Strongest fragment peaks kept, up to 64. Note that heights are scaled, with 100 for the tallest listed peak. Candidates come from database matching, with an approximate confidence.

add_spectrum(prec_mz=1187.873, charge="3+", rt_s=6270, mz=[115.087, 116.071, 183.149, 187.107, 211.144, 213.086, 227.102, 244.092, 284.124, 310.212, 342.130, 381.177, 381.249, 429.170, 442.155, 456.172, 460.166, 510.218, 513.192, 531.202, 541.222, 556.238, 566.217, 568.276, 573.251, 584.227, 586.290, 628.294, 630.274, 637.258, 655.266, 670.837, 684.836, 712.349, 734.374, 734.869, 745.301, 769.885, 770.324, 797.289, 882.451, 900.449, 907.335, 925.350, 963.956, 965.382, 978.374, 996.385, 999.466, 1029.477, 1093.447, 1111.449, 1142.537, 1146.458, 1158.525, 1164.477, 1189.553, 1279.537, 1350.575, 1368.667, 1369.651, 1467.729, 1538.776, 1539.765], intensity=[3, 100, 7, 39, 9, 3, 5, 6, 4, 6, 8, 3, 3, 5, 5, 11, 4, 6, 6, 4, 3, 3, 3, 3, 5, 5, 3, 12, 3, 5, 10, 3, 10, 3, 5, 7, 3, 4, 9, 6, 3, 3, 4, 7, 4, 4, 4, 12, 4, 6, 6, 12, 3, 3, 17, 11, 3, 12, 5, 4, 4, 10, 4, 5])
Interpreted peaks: 116.071 y1 +P, 187.107 y2 +A, 770.324 y9, 1111.449 y12 +PDE, 1279.537 y14 +PA, 1350.575 y15 +A, 586.290 b7, 900.449 b10 +KGE, 1029.477 b11 +E, 1158.525 b12 +E, 628.294 b13++ +P, 1368.667 b14 +L, 684.836 b14++, 1467.729 b15 +V, 734.374 b15++, 1538.776 b16 +A, 769.885 b16++, 963.956 b20++, 999.466 b21++ +A, 655.266 y8-H2O, 996.385 y11-H2O, 1093.447 y12-H2O, 1164.477 y13-H2O, 568.276 b7-H2O, 183.149 int PL-CO, 211.144 int PL, 213.086 int PD, 227.102 int EP, 244.092 int DGA, 284.124 int DAP, 310.212 int PLV, 342.130 int PDE, 381.177 int PAPD, 381.249 int PLVA, 456.172 int PEGGD, 510.218 int PAPDE, 513.192 int PEGGDG, 734.869 b15++ isotope
Top candidate: SGSGPSLKGEEEPLVASEDGAVDAPAPDEPEGGDGAAP (prob. 0.90)
Mods: none | Elemental formula: C148H229N39O63 | Monoisotopic mass: 3560.5914 Da | Matched intensity: 79% | From protein: Leukosialin (SPN, P16150) | Residues: 363-400 | Protein's organism: Homo sapiens | Neutral mass: 3560.597 Da

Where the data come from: The sample comes from Homo sapiens. Sample details: strain: primary erythroid progenitor (CFU-E) cells; material: whole cell lysate; clinical group: healthy donor; treatment: unstimulated, growth factor deprived; method: label-free LC-MS/MS, Q Exactive. Fragmented by HCD.